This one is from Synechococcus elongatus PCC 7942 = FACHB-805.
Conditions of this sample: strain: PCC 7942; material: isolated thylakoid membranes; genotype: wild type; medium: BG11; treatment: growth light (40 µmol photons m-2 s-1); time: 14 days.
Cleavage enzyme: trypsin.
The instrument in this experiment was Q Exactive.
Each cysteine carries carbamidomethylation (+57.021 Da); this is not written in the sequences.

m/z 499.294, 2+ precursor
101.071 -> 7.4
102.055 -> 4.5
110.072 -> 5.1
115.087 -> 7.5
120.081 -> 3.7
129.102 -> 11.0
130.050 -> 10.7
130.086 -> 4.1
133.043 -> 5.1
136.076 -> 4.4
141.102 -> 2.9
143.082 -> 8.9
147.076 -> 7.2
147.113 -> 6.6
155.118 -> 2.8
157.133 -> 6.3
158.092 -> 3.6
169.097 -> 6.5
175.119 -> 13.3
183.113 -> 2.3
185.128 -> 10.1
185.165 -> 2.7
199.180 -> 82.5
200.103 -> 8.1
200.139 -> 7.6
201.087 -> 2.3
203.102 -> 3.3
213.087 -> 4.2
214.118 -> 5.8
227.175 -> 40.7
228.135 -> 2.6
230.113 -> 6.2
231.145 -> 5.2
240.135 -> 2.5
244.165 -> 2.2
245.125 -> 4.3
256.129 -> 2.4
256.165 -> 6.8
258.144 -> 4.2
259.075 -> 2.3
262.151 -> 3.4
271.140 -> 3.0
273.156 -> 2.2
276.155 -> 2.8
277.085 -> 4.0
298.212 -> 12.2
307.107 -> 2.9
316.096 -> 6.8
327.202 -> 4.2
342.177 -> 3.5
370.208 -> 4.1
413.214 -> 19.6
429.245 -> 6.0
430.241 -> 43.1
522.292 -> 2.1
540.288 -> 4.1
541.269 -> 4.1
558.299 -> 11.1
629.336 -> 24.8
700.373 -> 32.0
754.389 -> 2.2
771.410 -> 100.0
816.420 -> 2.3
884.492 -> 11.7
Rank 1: ILAAAQPASR
ID confidence: 99%
Calculated monoisotopic mass: 996.5716 Da; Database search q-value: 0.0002; Observed mass: 996.573 Da
Explained peaks: {"y1": 175.12, "y2": 262.15, "y4": 430.24, "y5": 558.30, "y6": 629.34, "y7": 700.37, "y8": 771.41, "y9": 884.49, "b2": 227.18, "b3": 298.21, "y1-NH3": 158.09, "y2-NH3": 245.13, "y4-NH3": 413.21, "y5-H2O": 540.29, "y5-NH3": 541.27, "y5-NH3²⁺": 271.14, "y7-NH3²⁺": 342.18, "y8-NH3": 754.39, "a2": 199.18, "internal AA-CO": 115.09, "internal PA-CO": 141.10, "internal AA": 143.08, "internal LA-CO": 157.13, "internal PA": 169.10, "internal LA": 185.13, "internal AQ": 200.10, "internal AAA": 214.12, "internal PAS": 256.13, "internal LAA": 256.17, "internal LAAA": 327.20, "imm Q": 101.07}